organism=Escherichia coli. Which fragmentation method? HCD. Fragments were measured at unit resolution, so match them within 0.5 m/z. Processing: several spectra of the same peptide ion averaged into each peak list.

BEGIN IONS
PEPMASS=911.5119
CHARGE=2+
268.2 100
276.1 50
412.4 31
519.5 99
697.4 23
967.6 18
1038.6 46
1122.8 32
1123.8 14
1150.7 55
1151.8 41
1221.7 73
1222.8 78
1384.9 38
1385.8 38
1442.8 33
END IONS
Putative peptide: RIINEPTAAALAYGL(+6)DK (0.90)
Modified residues: a heavy SILAC label on L15
Theoretical neutral mass: 1821.0092 Da
Cleavages seen: 4 of 16
Source protein: Chaperone protein DnaK (dnaK, P0A6Y8)
Position in protein: 167-183
Order not fixed by the main ion series: R1-A10, G14-K17
Fragment ions:
- 519.5: b10++
- 1150.7: b11
- 1151.8: b11 isotope
- 1221.7: b12
- 1384.9: b13
- 1385.8: b13 isotope